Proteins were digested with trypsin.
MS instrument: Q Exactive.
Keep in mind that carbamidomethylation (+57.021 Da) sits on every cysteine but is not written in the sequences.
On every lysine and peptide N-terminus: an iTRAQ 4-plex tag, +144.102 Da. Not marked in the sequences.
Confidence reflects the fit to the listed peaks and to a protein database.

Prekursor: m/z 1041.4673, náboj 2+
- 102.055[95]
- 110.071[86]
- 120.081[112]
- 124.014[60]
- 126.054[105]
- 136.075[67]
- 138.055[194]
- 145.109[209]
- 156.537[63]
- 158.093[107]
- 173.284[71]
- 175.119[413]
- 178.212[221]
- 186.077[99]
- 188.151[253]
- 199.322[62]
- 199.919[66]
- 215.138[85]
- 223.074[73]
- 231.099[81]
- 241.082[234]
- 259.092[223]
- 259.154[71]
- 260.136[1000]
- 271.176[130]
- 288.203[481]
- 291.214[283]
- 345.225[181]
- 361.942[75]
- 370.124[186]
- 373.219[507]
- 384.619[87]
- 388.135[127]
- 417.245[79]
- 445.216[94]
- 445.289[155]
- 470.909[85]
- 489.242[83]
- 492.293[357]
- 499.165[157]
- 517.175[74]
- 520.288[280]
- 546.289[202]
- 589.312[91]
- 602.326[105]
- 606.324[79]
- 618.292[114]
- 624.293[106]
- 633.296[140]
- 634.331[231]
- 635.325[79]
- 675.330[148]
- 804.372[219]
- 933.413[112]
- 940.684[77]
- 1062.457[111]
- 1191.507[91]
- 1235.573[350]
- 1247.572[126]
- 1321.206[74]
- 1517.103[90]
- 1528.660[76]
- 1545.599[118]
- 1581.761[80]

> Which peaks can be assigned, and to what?
- Imm-E, 102.055
- Imm-F, 120.081
- cleaved tag, 145.109
- y1-NH3, 158.093
- y1, 175.119
- internal-EE-CO, 231.099
- internal-EE-H2O, 241.082
- internal-EE, 259.092
- b1, 260.136
- y2-NH3, 271.176
- y2, 288.203
- a2, 345.225
- internal-EEE-H2O, 370.124
- b2, 373.219
- internal-EEE, 388.135
- y3, 417.245
- a3, 492.293
- internal-EEEE, 517.175
- b3, 520.288
- y4, 546.289
- b4, 634.331
- y5, 675.330
- y6, 804.372
- y7, 933.413
- y8, 1062.457
- y9, 1191.507

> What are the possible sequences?
DLFNQEEEEEEEEIR
Confidence: 0.99

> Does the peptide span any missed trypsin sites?
Zero.

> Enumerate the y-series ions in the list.
y1, y2, y3, y4, y5, y6, y7, y8 and y9.

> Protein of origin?
Adenylate kinase 7 (Ak7, Q9D2H2), residues 383 to 397.